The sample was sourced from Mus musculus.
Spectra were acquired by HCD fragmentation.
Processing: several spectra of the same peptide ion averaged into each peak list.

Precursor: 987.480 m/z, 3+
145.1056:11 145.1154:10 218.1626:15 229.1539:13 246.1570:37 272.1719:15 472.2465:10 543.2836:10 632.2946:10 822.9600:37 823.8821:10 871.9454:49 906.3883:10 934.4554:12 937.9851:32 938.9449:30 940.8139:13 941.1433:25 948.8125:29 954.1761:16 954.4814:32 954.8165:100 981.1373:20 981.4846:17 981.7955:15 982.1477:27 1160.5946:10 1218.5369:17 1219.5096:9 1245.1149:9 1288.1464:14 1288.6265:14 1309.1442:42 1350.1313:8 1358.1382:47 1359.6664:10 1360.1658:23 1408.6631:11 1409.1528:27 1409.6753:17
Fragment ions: 272.1719 (y2 +PR), 871.9454 (y14(2+)), 1358.1382 (y23(2+)), 246.1570 (b1 +(itraq4)-T), 472.2465 (b3 +PE), 543.2836 (b4 +A), 1218.5369 (b10), 822.9600 (y14-H3PO4(2+)), 1160.5946 (y20-H3PO4(2+)), 1309.1442 (y23-H3PO4(2+)), 218.1626 (a1), 954.8165 (parent-H3PO4(3+)), 981.4846 (parent-H2O(3+)), 981.7955 (parent-NH3(3+)), 145.1056 (cleaved tag)
Possible peptides:
1. (itraq4)-TPEASVMNEDPISNLC(cam)RPPLRS(ph)PR (confidence 55%)